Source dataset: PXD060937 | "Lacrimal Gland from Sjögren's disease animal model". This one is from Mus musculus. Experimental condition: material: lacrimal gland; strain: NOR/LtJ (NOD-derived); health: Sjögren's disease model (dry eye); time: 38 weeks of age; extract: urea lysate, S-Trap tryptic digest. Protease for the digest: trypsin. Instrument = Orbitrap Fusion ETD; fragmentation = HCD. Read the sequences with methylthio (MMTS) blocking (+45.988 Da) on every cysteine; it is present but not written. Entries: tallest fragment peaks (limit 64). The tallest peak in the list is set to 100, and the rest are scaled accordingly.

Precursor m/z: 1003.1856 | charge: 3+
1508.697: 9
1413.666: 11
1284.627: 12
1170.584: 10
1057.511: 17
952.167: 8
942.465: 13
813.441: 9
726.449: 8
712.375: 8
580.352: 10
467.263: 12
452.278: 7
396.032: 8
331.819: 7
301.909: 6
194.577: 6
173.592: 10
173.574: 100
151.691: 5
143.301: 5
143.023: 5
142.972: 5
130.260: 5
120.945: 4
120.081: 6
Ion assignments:
- y5+, 712.375
- y6+, 813.441
- y7+, 942.465
- y8+, 1057.511
- y9+, 1170.584
- y10+, 1284.627
- y11+, 1413.666
- b6-H2O+, 467.263
- b7-H2O+, 580.352
- imm. F, 120.081
Peptide call: AGALATIPLGGMISDILENLDETFNLYR (90%)
PTMs: none; Monoisotopic mass: 3006.5372 Da; Share of listed intensity explained: 36%; Cleavages seen: 7 of 27; From protein: T-cell-specific guanine nucleotide triphosphate-binding protein 1 (Tgtp1, Q62293); Position in protein: 276-303; Observed mass: 3006.535 Da